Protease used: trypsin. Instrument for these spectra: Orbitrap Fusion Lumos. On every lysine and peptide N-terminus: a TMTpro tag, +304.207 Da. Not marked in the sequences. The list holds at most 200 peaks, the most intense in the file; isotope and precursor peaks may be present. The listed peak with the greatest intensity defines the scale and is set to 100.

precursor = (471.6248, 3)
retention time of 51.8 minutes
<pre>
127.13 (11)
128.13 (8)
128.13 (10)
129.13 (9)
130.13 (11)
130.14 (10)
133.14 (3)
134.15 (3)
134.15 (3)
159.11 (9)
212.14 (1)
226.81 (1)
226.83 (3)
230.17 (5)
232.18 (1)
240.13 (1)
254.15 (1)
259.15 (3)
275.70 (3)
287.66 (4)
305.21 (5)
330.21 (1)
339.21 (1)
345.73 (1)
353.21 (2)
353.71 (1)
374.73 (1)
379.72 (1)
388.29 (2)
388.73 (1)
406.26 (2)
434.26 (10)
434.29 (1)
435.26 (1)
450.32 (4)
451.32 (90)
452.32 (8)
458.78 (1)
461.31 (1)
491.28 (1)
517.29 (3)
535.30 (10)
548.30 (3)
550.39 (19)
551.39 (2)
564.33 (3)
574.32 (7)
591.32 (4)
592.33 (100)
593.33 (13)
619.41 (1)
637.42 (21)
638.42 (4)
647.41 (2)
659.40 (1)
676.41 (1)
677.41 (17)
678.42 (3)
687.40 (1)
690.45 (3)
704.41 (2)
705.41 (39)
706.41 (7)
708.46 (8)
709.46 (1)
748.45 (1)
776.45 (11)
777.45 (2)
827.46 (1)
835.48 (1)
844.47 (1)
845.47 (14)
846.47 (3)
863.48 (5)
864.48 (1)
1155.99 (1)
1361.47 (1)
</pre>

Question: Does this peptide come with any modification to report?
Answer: No, none to report.

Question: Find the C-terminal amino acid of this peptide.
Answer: Lysine, i.e. K.

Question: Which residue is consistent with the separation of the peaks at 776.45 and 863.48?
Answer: Here the gap is 87.03, a match for serine (S) with its residue mass of 87.03.

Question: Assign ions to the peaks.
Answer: 451.32 y1, 550.39 y2, 275.70 y2^2+, 637.42 y3, 708.46 y4, 434.26 b1, 535.30 b2, 592.33 b3, 705.41 b4, 776.45 b5, 863.48 b6, 434.29 y1-NH3, 619.41 y3-H2O, 690.45 y4-H2O, 345.73 y4-H2O^2+, 517.29 b2-H2O, 574.32 b3-H2O, 687.40 b4-H2O, 845.47 b6-H2O, 406.26 a1, 564.33 a3, 677.41 a4, 748.45 a5, 835.48 a6, 305.21 cleaved tag, 127.13 tag reporter, 128.13 tag reporter, 128.13 tag reporter, 129.13 tag reporter, 130.13 tag reporter, 130.14 tag reporter, 133.14 tag reporter, 134.15 tag reporter, 134.15 tag reporter, 435.26 b1 isotope, 452.32 y1 isotope, 551.39 y2 isotope, 593.33 b3 isotope, 638.42 y3 isotope, 678.42 a4 isotope, 706.41 b4 isotope, 709.46 y4 isotope, 777.45 b5 isotope, 846.47 b6-H2O isotope, 864.48 b6 isotope

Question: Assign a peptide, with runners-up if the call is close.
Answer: ETGIASVK 99%

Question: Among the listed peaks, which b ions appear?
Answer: b1, b2, b3, b4, b5 and b6.